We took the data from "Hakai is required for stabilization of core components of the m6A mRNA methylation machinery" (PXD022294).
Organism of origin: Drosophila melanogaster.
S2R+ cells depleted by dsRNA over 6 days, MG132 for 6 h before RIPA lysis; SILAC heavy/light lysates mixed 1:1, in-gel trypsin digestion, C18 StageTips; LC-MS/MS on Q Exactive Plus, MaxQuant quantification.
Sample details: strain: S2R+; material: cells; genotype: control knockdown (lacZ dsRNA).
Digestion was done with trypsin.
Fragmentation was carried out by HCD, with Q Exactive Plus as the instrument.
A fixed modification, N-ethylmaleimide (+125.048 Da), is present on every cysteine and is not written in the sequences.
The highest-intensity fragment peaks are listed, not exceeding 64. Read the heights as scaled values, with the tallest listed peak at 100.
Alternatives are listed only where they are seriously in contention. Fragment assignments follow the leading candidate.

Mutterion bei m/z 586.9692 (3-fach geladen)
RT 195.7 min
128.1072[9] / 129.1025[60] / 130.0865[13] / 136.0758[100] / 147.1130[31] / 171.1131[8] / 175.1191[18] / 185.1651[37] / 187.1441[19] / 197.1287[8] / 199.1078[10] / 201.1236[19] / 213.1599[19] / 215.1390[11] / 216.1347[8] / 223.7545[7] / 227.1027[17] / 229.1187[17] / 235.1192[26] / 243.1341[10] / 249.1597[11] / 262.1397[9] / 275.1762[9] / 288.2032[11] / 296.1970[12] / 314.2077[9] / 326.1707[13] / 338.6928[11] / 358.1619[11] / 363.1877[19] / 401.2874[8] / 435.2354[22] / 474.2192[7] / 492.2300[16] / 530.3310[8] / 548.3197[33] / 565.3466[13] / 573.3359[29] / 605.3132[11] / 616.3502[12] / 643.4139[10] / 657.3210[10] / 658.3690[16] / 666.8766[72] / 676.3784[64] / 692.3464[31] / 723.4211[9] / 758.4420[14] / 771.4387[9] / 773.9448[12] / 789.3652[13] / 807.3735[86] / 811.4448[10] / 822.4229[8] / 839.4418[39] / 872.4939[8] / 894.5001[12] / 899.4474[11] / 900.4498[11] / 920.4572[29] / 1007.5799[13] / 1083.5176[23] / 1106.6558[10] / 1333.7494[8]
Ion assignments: y1-H2O 129.1025 | y1-NH3 130.0865 | Y immonium 136.0758 | y1 147.1130 | int. SI 201.1236 | int. LE-CO 215.1390 | int. LD 229.1187 | b2 235.1192 | int. LE 243.1341 | y2 262.1397 | int. SIL-H2O 296.1970 | int. SIL 314.2077 | b6++ 338.6928 | y3 363.1877 | b4 435.2354 | y4-H2O 474.2192 | y4 492.2300 | b5 548.3197 | y5 605.3132 | b6-H2O 658.3690 | b6 676.3784 | y6 692.3464 | y7-H2O 789.3652 | y7 807.3735 | a7 811.4448 | b7-NH3 822.4229 | b7 839.4418 | y8 920.4572 | y9 1083.5176
Potential peptides:
#1 HPSILQYLDSLETDK [near certain]
Mods: none | Calculated monoisotopic mass: 1757.8836 Da | Mass error: +1.2 ppm | Explained intensity: 60% | Bond coverage: 12 of 14 | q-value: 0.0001 | Protein's organism: Drosophila melanogaster | Order taken from the database: H1-P2, S3-I4